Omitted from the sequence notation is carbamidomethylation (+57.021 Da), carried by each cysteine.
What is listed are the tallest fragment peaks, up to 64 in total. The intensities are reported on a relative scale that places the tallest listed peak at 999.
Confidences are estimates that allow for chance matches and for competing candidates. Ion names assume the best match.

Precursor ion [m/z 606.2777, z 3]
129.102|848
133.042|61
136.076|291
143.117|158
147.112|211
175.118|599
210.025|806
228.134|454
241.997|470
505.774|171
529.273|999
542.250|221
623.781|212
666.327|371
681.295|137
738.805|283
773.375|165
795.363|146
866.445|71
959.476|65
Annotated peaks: y1 +R 175.118, y4 +PEQ 529.273, y5 +H 666.327, y7 +SI 866.445, y9++ +GC 542.250, y10++ +Y 623.781, y11++ +D 681.295, y12++ +D 738.805, b3 +AGV 228.134, Imm-C(cam) 133.042, Imm-Y 136.076
ID: AGVLDDYGCSIHPEQR
Match confidence: 99%
Next best: none in contention
Modified residues: only the fixed ones; Precursor mass error: -5.3 ppm; Bond coverage: 9 of 15; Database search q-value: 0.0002; Observed mass: 1815.811 Da

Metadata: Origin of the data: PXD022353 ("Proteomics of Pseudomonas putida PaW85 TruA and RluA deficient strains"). The biological source of the sample is Pseudomonas putida KT2440. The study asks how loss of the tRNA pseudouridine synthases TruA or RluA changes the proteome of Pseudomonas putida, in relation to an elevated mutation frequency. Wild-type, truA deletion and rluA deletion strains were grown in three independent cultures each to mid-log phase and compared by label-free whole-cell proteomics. Experimental condition: strain: PaW85 (KT2440 isogenic); material: whole cells; genotype: wild type; medium: M9 glucose + casamino acids; time: mid-log phase. Proteins were subjected to digestion with trypsin. The spectra were recorded on LTQ Orbitrap XL.